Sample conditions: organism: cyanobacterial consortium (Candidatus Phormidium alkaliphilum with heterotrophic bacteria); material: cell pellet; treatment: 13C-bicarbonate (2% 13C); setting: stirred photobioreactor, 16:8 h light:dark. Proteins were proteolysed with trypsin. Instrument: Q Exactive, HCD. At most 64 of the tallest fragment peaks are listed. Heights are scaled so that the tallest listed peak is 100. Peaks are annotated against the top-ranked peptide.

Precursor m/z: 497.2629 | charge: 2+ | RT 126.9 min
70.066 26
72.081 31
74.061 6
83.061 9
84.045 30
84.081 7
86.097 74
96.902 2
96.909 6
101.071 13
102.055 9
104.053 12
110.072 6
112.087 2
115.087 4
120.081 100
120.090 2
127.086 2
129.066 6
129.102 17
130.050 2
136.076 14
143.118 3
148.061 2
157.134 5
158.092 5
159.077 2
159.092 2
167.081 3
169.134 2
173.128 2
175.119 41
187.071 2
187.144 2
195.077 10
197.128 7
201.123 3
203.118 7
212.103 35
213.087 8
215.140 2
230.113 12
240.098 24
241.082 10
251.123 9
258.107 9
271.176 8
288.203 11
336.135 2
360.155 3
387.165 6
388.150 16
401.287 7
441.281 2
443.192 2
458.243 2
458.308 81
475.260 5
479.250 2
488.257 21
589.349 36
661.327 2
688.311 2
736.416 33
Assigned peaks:
ion	m/z
imm E-H2O	84.045
imm L/I	86.097
a1	101.071
imm E	102.055
imm M	104.053
imm R-NH3	112.087
imm F	120.081
y1-NH3	158.092
y1	175.119
a2	230.113
b2-H2O	240.098
b2-NH3	241.082
b2	258.107
y2-NH3	271.176
y2	288.203
FMG internal	336.135
b3-H2O	387.165
b3-NH3	388.150
y3	401.287
y4-NH3	441.281
y4	458.308
prec-H2O++	488.257
y5	589.349
b6-H2O	688.311
y6	736.416
Rank 1: QEFMGLIR
Match confidence: 0.99
PTMs: none
Chemical formula: C44H72N12O12S
Intensity explained: 69%
Bond coverage: 6 of 7